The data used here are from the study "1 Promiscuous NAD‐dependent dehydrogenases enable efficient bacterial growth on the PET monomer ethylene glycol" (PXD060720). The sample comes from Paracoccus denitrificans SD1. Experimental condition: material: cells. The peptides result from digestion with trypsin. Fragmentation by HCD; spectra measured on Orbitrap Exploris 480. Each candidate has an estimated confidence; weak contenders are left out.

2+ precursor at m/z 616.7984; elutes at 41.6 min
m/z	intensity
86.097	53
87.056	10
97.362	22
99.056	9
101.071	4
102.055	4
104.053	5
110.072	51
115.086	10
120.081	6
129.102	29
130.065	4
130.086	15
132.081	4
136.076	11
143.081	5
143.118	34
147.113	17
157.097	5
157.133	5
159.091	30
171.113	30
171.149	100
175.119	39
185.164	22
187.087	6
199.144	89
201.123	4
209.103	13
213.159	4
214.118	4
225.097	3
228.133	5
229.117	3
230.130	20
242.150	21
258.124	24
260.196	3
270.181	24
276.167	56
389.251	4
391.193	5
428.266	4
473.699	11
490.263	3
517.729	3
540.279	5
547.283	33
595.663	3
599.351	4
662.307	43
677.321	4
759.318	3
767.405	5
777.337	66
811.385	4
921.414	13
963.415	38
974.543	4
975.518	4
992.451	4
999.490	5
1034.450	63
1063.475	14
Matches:
1. VVAWDDGVDTR 0.99
Modifications: none; Formula: C53H81N15O19; Monoisotopic mass: 1231.5833 Da; Precursor mass error: -0.9 ppm; Matched intensity: 65%; Measured neutral mass: 1231.582 Da; Residues whose order the peaks leave open: none
Peaks accounted for: a2+ at 171.15, b2+ at 199.14, y7+ at 777.34, y9+ at 1034.45, y2+ at 276.17, y6+ at 662.31, y1+ at 175.12, y8+ at 963.42, int. VA-CO at 143.12, y5+ at 547.28, int. VA at 171.11, immonium W at 159.09, int. GV-CO at 129.10, int. AW at 258.12, b3+ at 270.18, int. AW-CO at 230.13, y8-NH3++ at 473.70, y3+ at 391.19, int. GV at 157.10, y4+ at 490.26, y9++ at 517.73